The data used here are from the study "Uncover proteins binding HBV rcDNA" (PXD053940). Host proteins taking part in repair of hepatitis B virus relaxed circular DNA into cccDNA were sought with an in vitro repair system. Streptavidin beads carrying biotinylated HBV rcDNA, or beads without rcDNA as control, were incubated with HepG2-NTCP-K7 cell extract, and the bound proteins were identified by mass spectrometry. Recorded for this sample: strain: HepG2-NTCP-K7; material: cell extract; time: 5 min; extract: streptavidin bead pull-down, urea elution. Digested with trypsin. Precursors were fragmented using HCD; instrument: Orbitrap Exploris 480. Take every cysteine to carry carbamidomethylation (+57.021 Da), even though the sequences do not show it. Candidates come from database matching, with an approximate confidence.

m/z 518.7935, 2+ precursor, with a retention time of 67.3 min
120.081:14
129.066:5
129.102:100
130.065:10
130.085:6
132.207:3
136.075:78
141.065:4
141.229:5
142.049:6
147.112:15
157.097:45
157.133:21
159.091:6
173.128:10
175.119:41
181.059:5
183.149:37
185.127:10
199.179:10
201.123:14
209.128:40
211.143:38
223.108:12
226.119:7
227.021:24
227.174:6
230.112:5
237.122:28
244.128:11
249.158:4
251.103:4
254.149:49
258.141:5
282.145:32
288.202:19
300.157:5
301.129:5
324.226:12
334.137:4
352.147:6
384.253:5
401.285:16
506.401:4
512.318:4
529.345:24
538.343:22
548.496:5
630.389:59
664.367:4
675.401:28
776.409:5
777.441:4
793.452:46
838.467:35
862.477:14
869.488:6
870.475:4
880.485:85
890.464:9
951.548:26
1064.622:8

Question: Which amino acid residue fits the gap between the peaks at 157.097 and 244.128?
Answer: Gap: 87.031 | Match: serine (S) | Residue mass: 87.032

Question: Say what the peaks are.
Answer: y1 +R = 175.119, y2 +L = 288.202, y3 +L = 401.285, y4 +Q = 529.345, y5 +T = 630.389, y6 +Y = 793.452, y7 +S = 880.485, b1 +[+43.0058]-L = 157.097, b2 +S = 244.128, y4-NH3 = 512.318, b2-H2O = 226.119, a1 = 129.102, int LL-CO = 199.179, int SY-CO = 223.108, int LL = 227.174, int TQ = 230.112, int SY = 251.103, int SYT-H2O = 334.137, int SYT = 352.147, imm(Y) = 136.075

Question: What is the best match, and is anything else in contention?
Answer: [+43.0058]-LSYTQLLR, probability 0.90

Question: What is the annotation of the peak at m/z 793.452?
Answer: mz=793.452; ion=y6; description=the last 6 residues (YTQLLR), charge 1+

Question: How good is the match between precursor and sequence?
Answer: The error is +1.1 ppm, given a calculated m/z of 518.7929.

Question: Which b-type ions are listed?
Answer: b1 and b2.